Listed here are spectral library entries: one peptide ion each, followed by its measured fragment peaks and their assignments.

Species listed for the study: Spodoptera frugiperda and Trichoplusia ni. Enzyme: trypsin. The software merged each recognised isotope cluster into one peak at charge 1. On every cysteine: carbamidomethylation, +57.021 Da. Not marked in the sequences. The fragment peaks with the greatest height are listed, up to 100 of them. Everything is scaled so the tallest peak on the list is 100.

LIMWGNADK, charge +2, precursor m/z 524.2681
(110.07, 24),(120.08, 6),(129.10, 23) y1-H2O,(130.06, 3),(130.09, 9) y1-NH3,(132.08, 1),(136.08, 13),(146.06, 1)
(147.11, 20) y1,(157.13, 1),(158.09, 2) int NA-CO,(159.06, 3),(159.09, 11) imm(W),(166.06, 1),(169.13, 3),(170.06, 1)
(172.07, 5) int GN,(173.13, 1),(175.12, 3),(183.15, 1),(185.13, 1),(185.16, 1),(186.09, 3) int NA,(187.09, 3)
(187.14, 1),(191.08, 2),(198.09, 1),(199.18, 100) a2,(206.08, 1),(211.14, 1),(213.12, 1),(217.14, 5)
(223.16, 1),(226.12, 2),(226.15, 7),(227.17, 30) b2,(233.09, 2),(234.12, 1),(243.11, 4) int GNA,(244.11, 2) y5-NH3++
(244.13, 2) y2-H2O,(244.17, 26),(245.11, 2) y2-NH3,(249.16, 2),(251.10, 37),(251.15, 7),(262.14, 12) y2,(279.10, 8)
(290.13, 20) int MW-CO,(301.13, 9),(313.19, 2),(315.17, 2) y3-H2O,(318.13, 11) int MW,(333.18, 12) y3,(341.11, 2),(341.22, 1)
(357.25, 5),(358.15, 7) int WGN,(375.15, 4) int MWG,(384.17, 2),(385.73, 2),(396.20, 14),(401.19, 2),(412.17, 2)
(414.21, 20),(429.19, 4) int WGNA,(430.19, 5) y4-NH3,(442.21, 3),(444.17, 2),(447.22, 8) y4,(469.20, 2),(487.22, 5) y5-NH3
(489.19, 3) int MWGN,(501.24, 3),(504.24, 40) y5,(515.21, 3),(520.31, 4),(527.19, 3),(527.30, 3),(529.24, 12)
(543.20, 1),(544.21, 5),(560.22, 6),(657.37, 12),(658.23, 1),(664.31, 4),(672.30, 1) y6-H2O,(673.29, 7) y6-NH3
(675.26, 3),(690.32, 34) y6,(692.30, 11),(770.46, 2),(777.39, 1),(777.39, 2),(786.32, 1),(803.34, 1) y7-H2O
(804.33, 2) y7-NH3,(805.38, 3),(821.36, 41) y7,(934.44, 5) y8
Confidence in the match: firm

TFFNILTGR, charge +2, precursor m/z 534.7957
(110.07, 10),(112.09, 2) imm(R-NH3),(115.09, 3),(116.07, 2),(120.08, 65) imm(F),(129.10, 8),(130.09, 5),(133.04, 3)
(136.08, 7),(141.10, 3),(143.12, 2),(147.11, 7),(155.12, 3),(157.11, 2) y1-H2O,(157.13, 1),(158.09, 7) y1-NH3
(169.13, 10),(171.08, 2),(173.13, 2),(174.06, 3),(175.12, 22) y1,(176.11, 5),(177.10, 7),(183.11, 5)
(183.15, 3),(185.13, 2),(185.17, 2),(187.14, 5) int LT-CO,(197.13, 8) int LT-H2O,(199.18, 8) int IL-CO,(200.14, 14) int NI-CO,(201.12, 5)
(203.12, 2),(211.14, 2),(215.11, 3) y2-NH3,(215.14, 4) int LT,(217.10, 3),(217.13, 7),(221.13, 100) a2,(227.18, 3) int IL
(228.13, 7) int NI,(229.12, 2),(232.08, 4),(232.11, 3),(232.14, 5) y2,(233.17, 1),(234.12, 2) int FN-CO,(240.14, 2)
(245.13, 5),(246.18, 2),(249.10, 1),(249.12, 22) b2,(252.06, 4),(262.12, 15) int FN,(296.11, 7),(301.12, 2)
(310.21, 2),(316.16, 5) y3-NH3,(330.18, 2),(333.19, 13) y3,(339.24, 2),(341.22, 1) int NIL,(375.20, 5) int FNI,(378.18, 2) b3-H2O
(386.21, 1),(396.19, 2) b3,(425.25, 3),(429.25, 2) y4-NH3,(430.20, 2),(435.27, 4),(442.27, 9),(446.27, 29) y4
(515.33, 3),(550.30, 2),(555.36, 6),(559.36, 17) y5,(656.37, 4) y6-NH3,(663.38, 3),(668.45, 2),(673.40, 28) y6
(725.47, 23),(776.44, 5),(778.41, 6),(803.45, 4) y7-NH3,(820.47, 58) y7,(824.54, 11),(831.44, 2),(915.47, 6)
(921.59, 1),(1044.51, 2),(1051.47, 3)
Confidence in the match: firm

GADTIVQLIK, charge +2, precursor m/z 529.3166
(110.07, 32),(120.08, 100),(129.07, 100) b2,(129.10, 61) y1-H2O,(130.05, 7),(130.09, 50) y1-NH3,(136.08, 16),(141.07, 7)
(143.12, 8),(144.07, 9),(147.11, 82) y1,(157.10, 5),(159.11, 6),(169.13, 14),(171.08, 10),(171.11, 10)
(172.11, 6),(173.13, 19),(175.12, 22),(177.10, 10),(183.11, 6),(183.15, 9),(185.09, 6),(185.16, 11)
(187.07, 10),(187.11, 5),(187.14, 24),(189.09, 24),(195.08, 9),(196.14, 16),(197.13, 44),(199.07, 17)
(199.11, 8),(199.18, 13),(201.12, 18),(211.11, 5),(212.10, 10),(213.16, 9),(214.15, 15),(215.14, 18)
(217.08, 32),(221.13, 6),(224.14, 8),(225.12, 13),(226.12, 7),(227.10, 8),(227.18, 7),(228.13, 55)
(242.15, 17),(244.09, 29) b3,(249.10, 5),(249.12, 8),(254.15, 13),(260.20, 42) y2,(266.15, 18),(267.12, 23)
(277.12, 16),(284.16, 14),(308.16, 30),(310.17, 14),(312.16, 31) int DTI-H2O,(325.19, 10),(327.13, 32) b4-H2O,(330.16, 13) int DTI
(338.17, 9),(341.22, 79) int IVQ,(345.14, 26) b4,(355.23, 8) int QLI,(366.71, 8),(367.20, 10),(373.28, 32) y3,(395.19, 7)
(412.22, 9),(413.20, 6),(424.26, 7),(426.31, 5),(429.23, 15) int DTIV,(440.21, 7) b5-H2O,(442.27, 6) int TIVQ,(454.30, 20) int IVQL
(483.33, 9) y4-H2O,(484.31, 17) y4-NH3,(501.34, 24) y4,(506.31, 11),(514.24, 5),(539.28, 6) b6-H2O,(552.21, 8),(557.29, 7) b6
(571.32, 7),(600.41, 85) y5,(643.29, 8),(652.37, 8),(670.38, 7),(700.37, 5),(713.49, 32) y6,(732.40, 71)
(780.32, 5),(811.41, 12),(814.54, 16) y7,(929.57, 15) y8
Confidence in the match: firm

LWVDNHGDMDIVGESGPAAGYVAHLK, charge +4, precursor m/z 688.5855
(110.07, 39) imm(H),(120.08, 50),(128.11, 12),(129.07, 31),(129.10, 47) y1-H2O,(130.09, 28) y1-NH3,(132.08, 12),(136.08, 78) imm(Y)
(141.07, 10),(141.10, 78),(143.12, 12),(147.11, 60) y1,(155.08, 12),(157.10, 9),(159.08, 16),(159.09, 28) imm(W)
(169.10, 25),(171.11, 16),(173.13, 25),(174.05, 9),(175.12, 29),(183.06, 14),(183.11, 10),(183.15, 11)
(185.13, 11),(185.16, 39),(186.09, 13),(187.07, 21),(187.09, 24),(187.14, 9),(197.13, 13),(199.07, 8)
(199.18, 41),(201.12, 31),(211.14, 10),(212.10, 9),(213.16, 17),(215.14, 23),(216.10, 15),(217.08, 9)
(226.12, 17) int GPA,(227.18, 16),(229.12, 12),(230.08, 16),(240.13, 10) int PAA,(242.15, 12),(243.13, 15),(260.20, 27) y2
(272.18, 39) a2,(282.18, 13),(299.14, 12),(299.17, 14),(300.17, 38) b2,(316.09, 23),(317.22, 13),(348.12, 16)
(397.26, 25) y3,(401.18, 10) int WVD,(429.18, 21),(454.30, 32),(468.29, 27) y4,(567.36, 14) y5,(641.34, 12) y13-H2O++,(679.26, 25)
(716.40, 11),(718.34, 9),(730.43, 11) y6,(787.45, 83) y7,(792.35, 17),(793.37, 9),(840.44, 8),(844.51, 11)
(856.37, 10),(858.48, 54) y8,(884.32, 43),(904.41, 10),(916.50, 9),(929.52, 17) y9,(930.54, 14),(937.43, 10)
(949.52, 24),(957.42, 12),(997.40, 28),(1026.57, 71) y10,(1058.61, 11),(1070.39, 11),(1078.51, 14),(1083.60, 25) y11
(1096.47, 13),(1116.60, 12),(1134.62, 12),(1151.57, 28),(1171.60, 12),(1183.48, 100) b10,(1244.53, 9),(1296.57, 21) b11
(1356.69, 8) y14,(1374.74, 54),(1613.85, 12),(1631.87, 18)
Confidence in the match: firm